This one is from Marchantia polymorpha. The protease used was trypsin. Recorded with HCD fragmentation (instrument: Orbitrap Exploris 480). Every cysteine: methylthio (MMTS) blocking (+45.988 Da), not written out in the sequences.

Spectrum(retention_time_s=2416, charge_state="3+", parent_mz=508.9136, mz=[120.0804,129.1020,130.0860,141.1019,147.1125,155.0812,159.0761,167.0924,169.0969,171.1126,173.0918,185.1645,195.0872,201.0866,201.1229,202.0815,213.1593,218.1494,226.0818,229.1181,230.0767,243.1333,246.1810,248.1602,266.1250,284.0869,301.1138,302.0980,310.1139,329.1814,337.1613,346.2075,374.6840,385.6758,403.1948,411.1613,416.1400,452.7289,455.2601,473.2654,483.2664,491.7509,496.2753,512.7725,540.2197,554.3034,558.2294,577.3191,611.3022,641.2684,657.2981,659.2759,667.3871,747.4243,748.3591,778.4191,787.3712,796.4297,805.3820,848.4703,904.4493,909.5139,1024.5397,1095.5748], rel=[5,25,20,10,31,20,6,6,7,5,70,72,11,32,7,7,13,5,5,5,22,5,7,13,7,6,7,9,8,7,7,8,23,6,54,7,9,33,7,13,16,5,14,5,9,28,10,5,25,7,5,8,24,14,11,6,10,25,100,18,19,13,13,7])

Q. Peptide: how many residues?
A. Its length is 14 residues.

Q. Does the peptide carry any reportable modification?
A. No modifications to list.

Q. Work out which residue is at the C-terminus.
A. It is lysine (K).

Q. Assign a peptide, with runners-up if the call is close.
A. AENDADLEIAHQAK 99%

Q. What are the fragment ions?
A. y(1) 147.11, y(2) 218.15, y(3) 346.21, y(4) 483.27, y(5) 554.30, y(6) 667.39, y(7) 796.43, y(8) 909.51, y(8)++ 455.26, y(9) 1024.54, y(9)++ 512.77, y(10) 1095.57, b(2) 201.09, y(1)-H2O 129.10, y(1)-NH3 130.09, y(2)-NH3 201.12, y(3)-NH3 329.18, y(7)-H2O 778.42, a(2) 173.09, internal NDA 301.11, internal DAD 302.10, internal AHQ 337.16, internal NDAD 416.14

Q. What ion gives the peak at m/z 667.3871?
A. The signal at m/z 667.3871 corresponds to y(6), namely the last 6 residues (IAHQAK), charge 1+.

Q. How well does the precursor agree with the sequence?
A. The calculated value is m/z 508.9145, and the resulting error is -1.7 ppm.

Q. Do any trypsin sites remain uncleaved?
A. The peptide contains none.

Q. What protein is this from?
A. Uncharacterized protein (AXG93_4201s1430, A0A176WD93), residues 512 to 525 (shared; other genes: 1).